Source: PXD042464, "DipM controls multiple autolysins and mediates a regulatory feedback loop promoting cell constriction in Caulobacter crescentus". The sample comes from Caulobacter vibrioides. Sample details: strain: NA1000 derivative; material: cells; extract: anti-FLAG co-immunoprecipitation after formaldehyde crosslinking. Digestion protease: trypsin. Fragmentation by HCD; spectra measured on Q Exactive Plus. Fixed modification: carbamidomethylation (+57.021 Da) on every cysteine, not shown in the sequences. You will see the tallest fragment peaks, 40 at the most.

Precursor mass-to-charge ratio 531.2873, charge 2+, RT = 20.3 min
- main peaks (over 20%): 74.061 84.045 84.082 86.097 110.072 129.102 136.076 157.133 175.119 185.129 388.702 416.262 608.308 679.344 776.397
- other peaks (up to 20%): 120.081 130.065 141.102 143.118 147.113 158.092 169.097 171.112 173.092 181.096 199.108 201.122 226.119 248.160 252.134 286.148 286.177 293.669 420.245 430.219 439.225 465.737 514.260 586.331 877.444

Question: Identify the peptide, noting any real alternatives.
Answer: LATPAGMTATK, firm, 99%

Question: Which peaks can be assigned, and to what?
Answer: [(147.11, "y1 +K"), (248.16, "y2 +T"), (420.25, "y4 +TA"), (608.31, "y6 +GM"), (679.34, "y7 +A"), (776.40, "y8 +P"), (388.70, "y8 2+"), (877.44, "y9 +T"), (439.23, "y9 2+"), (185.13, "b2 +LA"), (286.18, "b3 +T"), (129.10, "y1-H2O"), (430.22, "y9-H2O 2+"), (465.74, "y10-H2O 2+"), (157.13, "a2"), (141.10, "internal PA-CO"), (169.10, "internal PA"), (171.11, "internal TP-CO"), (173.09, "internal AT"), (181.10, "internal TP-H2O"), (199.11, "internal TP"), (226.12, "internal PAG"), (74.06, "T immonium"), (84.08, "K-NH3 immonium"), (86.10, "L/I immonium")]

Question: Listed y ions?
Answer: y1, y2, y4, y6, y7, y8 and y9.

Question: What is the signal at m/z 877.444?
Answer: Ion: y9. m/z: 877.444. Corresponds to the last 9 residues (TPAGMTATK), charge 1+.

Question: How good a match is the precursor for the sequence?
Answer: A theoretical m/z of 531.2866 puts the error at +1.3 ppm.